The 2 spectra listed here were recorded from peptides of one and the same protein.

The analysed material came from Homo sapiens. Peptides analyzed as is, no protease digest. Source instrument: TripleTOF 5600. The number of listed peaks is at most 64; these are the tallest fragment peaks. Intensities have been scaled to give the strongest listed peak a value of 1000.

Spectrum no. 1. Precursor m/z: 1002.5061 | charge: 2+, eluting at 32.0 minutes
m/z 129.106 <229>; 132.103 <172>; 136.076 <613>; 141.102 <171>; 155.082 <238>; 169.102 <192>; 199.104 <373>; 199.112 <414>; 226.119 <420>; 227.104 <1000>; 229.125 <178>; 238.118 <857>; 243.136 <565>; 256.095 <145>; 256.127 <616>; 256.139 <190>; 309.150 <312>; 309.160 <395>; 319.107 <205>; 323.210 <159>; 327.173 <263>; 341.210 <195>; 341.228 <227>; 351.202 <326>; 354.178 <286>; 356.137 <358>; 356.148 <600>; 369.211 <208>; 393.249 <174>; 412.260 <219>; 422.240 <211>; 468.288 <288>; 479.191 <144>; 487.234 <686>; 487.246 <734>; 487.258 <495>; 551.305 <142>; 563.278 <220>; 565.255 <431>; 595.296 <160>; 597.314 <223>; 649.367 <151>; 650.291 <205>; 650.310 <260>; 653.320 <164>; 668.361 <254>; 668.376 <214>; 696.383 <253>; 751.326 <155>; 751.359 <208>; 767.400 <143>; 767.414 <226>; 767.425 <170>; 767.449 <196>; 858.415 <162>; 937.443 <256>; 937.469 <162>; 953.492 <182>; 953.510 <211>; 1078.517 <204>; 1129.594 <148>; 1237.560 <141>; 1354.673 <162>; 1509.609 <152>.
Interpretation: APGTIVEVWKDSAYPEEL (very strong, 99%)
Ion assignments:
132.103: y_1
136.076: imm. Y
141.102: a_2
169.102: b_2
226.119: b_3
238.118: internal PGT-H2O
243.136: y_2-H2O
256.127: internal PGT
309.160: b_4-H2O
327.173: b_4
356.148: internal PEE
369.211: internal PGTI
422.240: b_5-H2O
468.288: internal PGTIV
487.234: y_4
650.310: y_5
668.361: b_7
767.425: b_8
953.510: b_9
1237.560: y_10
1354.673: b_13

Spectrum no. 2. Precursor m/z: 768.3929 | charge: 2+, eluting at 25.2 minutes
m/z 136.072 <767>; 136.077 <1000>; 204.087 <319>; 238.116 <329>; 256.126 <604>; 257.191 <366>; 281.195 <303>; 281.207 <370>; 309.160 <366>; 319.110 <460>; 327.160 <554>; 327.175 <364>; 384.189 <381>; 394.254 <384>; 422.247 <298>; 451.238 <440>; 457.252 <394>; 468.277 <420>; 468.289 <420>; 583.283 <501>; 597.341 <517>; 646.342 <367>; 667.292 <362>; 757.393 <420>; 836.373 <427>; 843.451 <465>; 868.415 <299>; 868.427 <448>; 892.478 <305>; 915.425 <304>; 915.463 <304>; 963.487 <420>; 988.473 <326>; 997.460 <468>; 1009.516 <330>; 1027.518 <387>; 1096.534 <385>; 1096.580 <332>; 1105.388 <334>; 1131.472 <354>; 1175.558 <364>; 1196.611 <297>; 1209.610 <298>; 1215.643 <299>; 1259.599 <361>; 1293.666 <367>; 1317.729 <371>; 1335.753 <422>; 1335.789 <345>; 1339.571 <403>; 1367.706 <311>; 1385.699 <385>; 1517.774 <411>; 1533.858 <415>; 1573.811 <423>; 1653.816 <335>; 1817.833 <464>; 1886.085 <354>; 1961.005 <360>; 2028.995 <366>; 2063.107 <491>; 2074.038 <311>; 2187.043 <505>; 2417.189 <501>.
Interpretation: APGTIVEVWKDSAY (very strong, 99%)
Ion assignments:
136.077: imm. Y
309.160: b_4-H2O
327.160: b_4
422.247: b_5-H2O
583.283: y_5
868.415: y_7
997.460: y_8
1096.534: y_9
1196.611: b_11
1209.610: y_10
1293.666: y_11-NH3
1367.706: y_12

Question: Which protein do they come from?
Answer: Beta-hexosaminidase subunit beta (HEXB, P07686).

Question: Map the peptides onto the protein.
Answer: APGTIVEVWKDSAY (416-429), APGTIVEVWKDSAYPEEL (416-433).

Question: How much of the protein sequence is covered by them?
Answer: Residues covered: 18; residues in the protein: 556; coverage: 3%.